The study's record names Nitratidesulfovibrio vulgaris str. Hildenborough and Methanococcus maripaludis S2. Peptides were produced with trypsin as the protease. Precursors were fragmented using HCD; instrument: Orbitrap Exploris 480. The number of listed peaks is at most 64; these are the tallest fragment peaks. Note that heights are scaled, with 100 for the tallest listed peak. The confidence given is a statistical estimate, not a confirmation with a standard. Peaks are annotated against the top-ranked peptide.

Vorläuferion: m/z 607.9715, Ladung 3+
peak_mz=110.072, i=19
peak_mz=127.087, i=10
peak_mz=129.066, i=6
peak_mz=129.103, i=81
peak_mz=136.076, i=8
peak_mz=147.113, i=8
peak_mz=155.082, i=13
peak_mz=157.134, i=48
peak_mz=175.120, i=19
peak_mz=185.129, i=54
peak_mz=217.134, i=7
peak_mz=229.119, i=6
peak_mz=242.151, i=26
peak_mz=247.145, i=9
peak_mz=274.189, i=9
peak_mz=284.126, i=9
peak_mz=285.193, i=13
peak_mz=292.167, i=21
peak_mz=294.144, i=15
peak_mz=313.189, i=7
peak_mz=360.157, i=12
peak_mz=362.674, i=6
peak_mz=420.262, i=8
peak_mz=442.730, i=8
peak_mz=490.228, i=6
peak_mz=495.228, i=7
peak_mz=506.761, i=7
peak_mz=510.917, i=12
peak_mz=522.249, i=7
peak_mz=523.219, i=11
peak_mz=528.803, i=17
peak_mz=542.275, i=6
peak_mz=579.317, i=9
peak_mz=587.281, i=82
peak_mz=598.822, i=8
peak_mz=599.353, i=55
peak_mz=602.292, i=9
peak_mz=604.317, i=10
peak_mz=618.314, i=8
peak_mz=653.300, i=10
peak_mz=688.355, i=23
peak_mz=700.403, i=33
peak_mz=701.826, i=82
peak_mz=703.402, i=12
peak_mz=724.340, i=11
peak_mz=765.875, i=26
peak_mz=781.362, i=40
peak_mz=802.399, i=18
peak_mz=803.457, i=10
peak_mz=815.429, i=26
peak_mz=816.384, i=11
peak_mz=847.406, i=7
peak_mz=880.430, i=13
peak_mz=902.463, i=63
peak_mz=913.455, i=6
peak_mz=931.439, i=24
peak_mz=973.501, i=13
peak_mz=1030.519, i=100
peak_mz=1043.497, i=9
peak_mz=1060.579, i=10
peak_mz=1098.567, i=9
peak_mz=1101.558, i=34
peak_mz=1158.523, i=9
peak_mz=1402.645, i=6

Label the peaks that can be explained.
175.120 = y(1) +R | 490.228 = y(4) +EAD | 587.281 = y(5) +P | 294.144 = y(5)++ | 724.340 = y(6) +H | 362.674 = y(6)++ | 781.362 = y(7) +G | 880.430 = y(8) +V | 1043.497 = y(9) +Y | 522.249 = y(9)++ | 1158.523 = y(10) +D | 653.300 = y(11)++ +F | 1402.645 = y(12) +P | 701.826 = y(12)++ | 765.875 = y(13)++ +K | 510.917 = y(13)+++ | 847.406 = y(14)++ +Y | 292.167 = b(2) +KY | 420.262 = b(3) +K | 1098.567 = b(9) | 618.314 = b(10)++ +H | 602.292 = parent-NH3+++ | 360.157 = PFD internal | 523.219 = PFDY internal | 110.072 = imm. H | 136.076 = imm. Y

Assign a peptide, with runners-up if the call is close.
KYKPFDYVGHPEADR
Assignment confidence: almost certain